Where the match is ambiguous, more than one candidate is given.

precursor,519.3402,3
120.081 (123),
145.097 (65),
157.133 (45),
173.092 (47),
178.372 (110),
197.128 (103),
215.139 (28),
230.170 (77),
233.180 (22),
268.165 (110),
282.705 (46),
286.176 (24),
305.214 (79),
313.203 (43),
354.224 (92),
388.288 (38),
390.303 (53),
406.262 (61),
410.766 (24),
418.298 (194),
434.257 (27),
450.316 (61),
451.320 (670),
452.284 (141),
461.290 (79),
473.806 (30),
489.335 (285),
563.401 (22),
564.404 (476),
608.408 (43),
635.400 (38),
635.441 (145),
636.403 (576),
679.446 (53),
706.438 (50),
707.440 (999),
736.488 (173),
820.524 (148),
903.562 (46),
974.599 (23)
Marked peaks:
Imm-F: 120.08
internal TA-CO: 145.10
internal TA: 173.09
internal IT-H2O: 197.13
internal IT: 215.14
internal AIT-H2O: 268.17
y(2)^2+: 282.71
internal AIT: 286.18
tag ion: 305.21
a(1): 390.30
b(1): 418.30
y(1): 451.32
b(2): 489.34
y(2): 564.40
a(3): 608.41
y(3): 635.44
b(3): 636.40
a(4): 679.45
b(4): 707.44
y(4): 736.49
b(5): 820.52
b(6)-H2O: 903.56
b(7)-H2O: 974.60
Proposed sequence: (tmtpro)-IAFAITAIK(tmtpro)
ID confidence: 99%
PTMs: a TMTpro tag on the N-terminus and a TMTpro tag on K9; Elemental formula: C62[13C]14H128N12[15N]4O17; Error: -0.4 ppm; Matched intensity: 82%; Bonds covered: 8 of 8

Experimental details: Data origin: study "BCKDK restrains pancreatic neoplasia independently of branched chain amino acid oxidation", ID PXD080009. The material is from Mus musculus. Experimental condition: material: pancreas tissue; extract: phosphopeptide enrichment (Fe-NTA). Protein digestion was performed with trypsin. Measured on Orbitrap Fusion Lumos (HCD).